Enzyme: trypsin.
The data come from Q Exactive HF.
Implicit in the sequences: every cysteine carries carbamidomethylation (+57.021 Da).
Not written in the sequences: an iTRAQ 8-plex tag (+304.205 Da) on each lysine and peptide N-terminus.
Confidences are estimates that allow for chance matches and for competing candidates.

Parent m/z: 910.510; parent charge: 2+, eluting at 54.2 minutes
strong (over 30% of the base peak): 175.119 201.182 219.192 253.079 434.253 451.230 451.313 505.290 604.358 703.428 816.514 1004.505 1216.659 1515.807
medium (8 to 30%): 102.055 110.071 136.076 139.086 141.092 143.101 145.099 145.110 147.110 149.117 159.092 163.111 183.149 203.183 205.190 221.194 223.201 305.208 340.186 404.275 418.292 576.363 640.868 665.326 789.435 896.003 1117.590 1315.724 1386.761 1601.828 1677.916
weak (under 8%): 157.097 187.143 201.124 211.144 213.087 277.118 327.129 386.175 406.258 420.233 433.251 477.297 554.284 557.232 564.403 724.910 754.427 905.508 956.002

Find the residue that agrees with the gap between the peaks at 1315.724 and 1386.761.
Peak-to-peak difference 71.037; matches alanine (A), residue mass 71.037.

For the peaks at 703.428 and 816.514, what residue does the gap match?
A difference of 113.086 is observed; it matches leucine or isoleucine (L/I), residue mass 113.084.

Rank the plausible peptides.
* EAVVLPIEVDFER, confident

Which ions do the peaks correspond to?
  102.06 E immonium
  175.12 y1
  183.15 int(LP-CO)
  211.14 int(LP)
  277.12 int(FE)
  340.19 int(PIE)
  406.26 a1
  434.25 b1
  451.23 y3
  477.30 a2
  505.29 b2
  554.28 int(PIEVD)
  576.36 a3
  604.36 b3
  665.33 y5
  703.43 b4
  816.51 b5
  1004.51 y8
  1117.59 y9
  1216.66 y10
  1315.72 y11
  1386.76 y12

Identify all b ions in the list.
b1, b2, b3, b4 and b5.

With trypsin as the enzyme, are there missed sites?
It has none.

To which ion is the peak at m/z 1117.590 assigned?
At m/z 1117.590: y9, corresponding to the last 9 residues (LPIEVDFER), charge 1+.

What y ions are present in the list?
y1, y3, y5, y8, y9, y10, y11 and y12.